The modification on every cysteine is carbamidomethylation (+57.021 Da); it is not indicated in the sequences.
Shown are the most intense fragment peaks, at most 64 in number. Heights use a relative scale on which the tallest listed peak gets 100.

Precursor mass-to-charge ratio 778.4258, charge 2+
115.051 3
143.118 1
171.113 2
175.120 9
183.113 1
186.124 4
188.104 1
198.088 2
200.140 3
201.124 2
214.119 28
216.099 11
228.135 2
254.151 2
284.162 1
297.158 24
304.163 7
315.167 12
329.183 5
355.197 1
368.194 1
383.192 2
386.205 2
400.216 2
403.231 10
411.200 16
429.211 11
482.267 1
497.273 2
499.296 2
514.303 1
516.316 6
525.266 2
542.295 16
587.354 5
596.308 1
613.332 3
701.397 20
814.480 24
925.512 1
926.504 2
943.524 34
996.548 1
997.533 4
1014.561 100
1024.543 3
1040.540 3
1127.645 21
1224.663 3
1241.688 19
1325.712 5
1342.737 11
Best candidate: (+43.01)-AVTNIAELNALVER
Match probability: 80%
Alternatives: other (confidence 20%)
Measured neutral mass: 1554.837 Da
Fragment assignments:
115.051 3 b1
143.118 1 ?
171.113 2 ?
175.120 9 y1
183.113 1 int. VT-H2O
186.124 4 a2
188.104 1 int. TN-CO
198.088 2 int. TN-H2O
200.140 3 int. NI-CO
201.124 2 int. VT
214.119 28 b2
216.099 11 int. TN
228.135 2 int. NI
254.151 2 ?
284.162 1 ?
297.158 24 b3-H2O
304.163 7 y2
315.167 12 b3
329.183 5 int. TNI
355.197 1 ?
368.194 1 ?
383.192 2 ?
386.205 2 y3-NH3
400.216 2 ?
403.231 10 y3
411.200 16 b4-H2O
429.211 11 b4
482.267 1 ?
497.273 2 ?
499.296 2 ?
514.303 1 a5
516.316 6 y4
525.266 2 b5-NH3
542.295 16 b5
587.354 5 y5
596.308 1 b6-NH3
613.332 3 b6
701.397 20 y6
814.480 24 y7
925.512 1 y8-H2O
926.504 2 y8-NH3
943.524 34 y8
996.548 1 y9-H2O
997.533 4 y9-NH3
1014.561 100 y9
1024.543 3 ?
1040.540 3 b10
1127.645 21 y10
1224.663 3 y11-NH3
1241.688 19 y11
1325.712 5 y12-NH3
1342.737 11 y12

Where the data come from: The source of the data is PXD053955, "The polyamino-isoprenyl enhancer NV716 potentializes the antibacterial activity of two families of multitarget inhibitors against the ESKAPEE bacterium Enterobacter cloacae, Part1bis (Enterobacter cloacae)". The specimen is from Enterobacter cloacae. The sample: strain: ATCC 23355; material: cell lysate; extract: streptavidin enrichment of click-labelled proteins. The proteins had been digested by trypsin. The mass spectrometer was Q Exactive Plus. Charge deconvolution was applied to those fragments whose charge was readable.